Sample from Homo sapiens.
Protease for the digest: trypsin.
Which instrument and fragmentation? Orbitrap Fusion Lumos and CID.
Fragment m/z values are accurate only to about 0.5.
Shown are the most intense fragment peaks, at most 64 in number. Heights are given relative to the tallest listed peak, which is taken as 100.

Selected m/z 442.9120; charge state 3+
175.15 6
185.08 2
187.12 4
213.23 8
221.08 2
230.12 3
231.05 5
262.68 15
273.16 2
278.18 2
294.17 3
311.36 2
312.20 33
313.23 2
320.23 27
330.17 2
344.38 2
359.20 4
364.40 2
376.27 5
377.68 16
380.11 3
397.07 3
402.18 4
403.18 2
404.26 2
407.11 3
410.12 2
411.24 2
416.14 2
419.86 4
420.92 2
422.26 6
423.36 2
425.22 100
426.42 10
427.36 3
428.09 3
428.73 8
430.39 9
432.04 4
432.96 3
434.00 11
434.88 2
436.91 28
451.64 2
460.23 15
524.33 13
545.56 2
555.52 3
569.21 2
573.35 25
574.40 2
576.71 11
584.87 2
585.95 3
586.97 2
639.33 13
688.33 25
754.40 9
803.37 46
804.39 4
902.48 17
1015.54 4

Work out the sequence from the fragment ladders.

Given a precursor m/z of 442.9120 and a charge of 3+, the neutral mass equals 1325.714 Da.

y ions: C-terminus first, starting mass water plus a proton (19.018):
y1 175.15: +156.13 = R
y2 312.20: +137.05 = H
y3 425.22: +113.02 = L/I
y4 524.33: +99.11 = V
y5 639.33: +115.00 = D
y6 754.40: +115.07 = D
Last y ion to whole peptide (MH+): 572.32 = unidentified residues

b ladder from the N-terminus, baseline proton = 1.007:
b1 359.20: +358.19 = E with the terminal +229.16
b2 460.23: +101.03 = T
b3 573.35: +113.12 = L/I
b4 688.33: +114.98 = D
b5 803.37: +115.04 = D
b6 902.48: +99.11 = V
b7 1015.54: +113.06 = L/I
The whole peptide (MH+ - H2O) lies 293.17 above the last b ion, matching possibly H + R

The match is (tmt)-ETLDDVLHR (calculated mass 1325.714 Da). These steps cannot tell L from I.

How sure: confident, 99%
Fragment annotation: y1 at 175.15, y3++ at 213.23, y4++ at 262.68, y2-H2O at 294.17, y2 at 312.20, y5++ at 320.23, b1 at 359.20, y6++ at 377.68, b5++ at 402.18, y3 at 425.22, y7++ at 434.00, p-H2O+++ at 436.91, b2 at 460.23, y4 at 524.33, b3 at 573.35, b3 iso1 at 574.40, b8++ at 576.71, y5 at 639.33, b4 at 688.33, y6 at 754.40, b5 at 803.37, b5 iso1 at 804.39, b6 at 902.48, b7 at 1015.54